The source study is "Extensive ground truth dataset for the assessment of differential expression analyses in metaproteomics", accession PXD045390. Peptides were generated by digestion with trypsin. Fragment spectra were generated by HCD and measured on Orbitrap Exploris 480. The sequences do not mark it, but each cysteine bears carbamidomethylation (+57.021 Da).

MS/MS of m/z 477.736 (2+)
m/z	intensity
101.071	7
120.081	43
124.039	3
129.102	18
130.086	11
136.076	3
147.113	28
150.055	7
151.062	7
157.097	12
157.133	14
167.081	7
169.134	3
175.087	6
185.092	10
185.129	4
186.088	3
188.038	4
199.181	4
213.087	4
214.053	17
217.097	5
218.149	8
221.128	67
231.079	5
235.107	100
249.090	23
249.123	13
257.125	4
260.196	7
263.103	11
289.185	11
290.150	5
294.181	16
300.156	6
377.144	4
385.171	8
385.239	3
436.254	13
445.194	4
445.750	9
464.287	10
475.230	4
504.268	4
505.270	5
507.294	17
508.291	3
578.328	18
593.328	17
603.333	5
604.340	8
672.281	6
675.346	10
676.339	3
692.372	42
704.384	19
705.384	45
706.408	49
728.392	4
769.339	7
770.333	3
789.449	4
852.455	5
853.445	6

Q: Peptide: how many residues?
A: 9 residues.

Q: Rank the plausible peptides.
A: DFNAAFAAK [99%]

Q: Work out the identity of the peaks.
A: 120.081 [F immonium], 129.102 [y1-H2O], 130.086 [y1-NH3], 147.113 [y1], 218.149 [y2], 235.107 [a2], 257.125 [int(NAA)], 263.103 [b2], 289.185 [y3], 290.150 [int(AAF)], 377.144 [b3], 436.254 [y4], 507.294 [y5], 578.328 [y6], 675.346 [y7-NH3], 692.372 [y7]
Likely interfering peptide: TM(ox)IEGIFK [z=2] - 249.090 [b2], 294.181 [y2], 464.287 [y4], 593.328 [y5], 706.408 [y6], 853.445 [y7]